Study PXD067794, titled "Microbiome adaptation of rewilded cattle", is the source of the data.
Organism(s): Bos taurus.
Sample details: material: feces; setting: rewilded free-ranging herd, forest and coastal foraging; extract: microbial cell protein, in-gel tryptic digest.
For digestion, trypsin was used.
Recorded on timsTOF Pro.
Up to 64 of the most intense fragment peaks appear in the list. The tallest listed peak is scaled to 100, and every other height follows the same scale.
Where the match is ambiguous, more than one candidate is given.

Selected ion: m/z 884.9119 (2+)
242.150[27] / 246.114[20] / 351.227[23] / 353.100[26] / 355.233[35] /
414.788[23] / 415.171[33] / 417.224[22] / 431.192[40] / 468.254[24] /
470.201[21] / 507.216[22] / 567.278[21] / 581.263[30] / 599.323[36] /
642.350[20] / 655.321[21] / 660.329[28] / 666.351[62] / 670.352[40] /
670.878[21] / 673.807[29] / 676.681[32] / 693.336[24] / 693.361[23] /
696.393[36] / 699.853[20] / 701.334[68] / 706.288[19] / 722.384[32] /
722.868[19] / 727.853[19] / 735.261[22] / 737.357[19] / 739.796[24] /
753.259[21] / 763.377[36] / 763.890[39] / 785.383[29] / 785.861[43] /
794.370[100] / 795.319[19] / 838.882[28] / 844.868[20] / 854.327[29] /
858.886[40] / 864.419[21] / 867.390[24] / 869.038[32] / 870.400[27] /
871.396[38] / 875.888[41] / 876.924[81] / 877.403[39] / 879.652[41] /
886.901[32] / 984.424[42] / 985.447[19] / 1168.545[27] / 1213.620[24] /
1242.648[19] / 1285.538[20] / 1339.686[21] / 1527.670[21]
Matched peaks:
242.15: b2
355.23: b3
701.33: b12++
727.85: b13-H2O++
785.38: b6
785.86: b14-NH3++
794.37: b14++
870.40: y8
875.89: precursor-H2O++
984.42: y9
1213.62: b10
1285.54: y11
1527.67: y13
Peptide candidates:
#1 IQLEDWNGRTSTADY [confident]
Precursor error: +1.6 ppm
Intensity explained: 25%
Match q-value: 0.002
Organism: Bos taurus
Specificity: one end was not made by the enzyme
Order not fixed by the main ion series: I1-Q2, D5-W6, G8-T10, S11-T12, A13-D14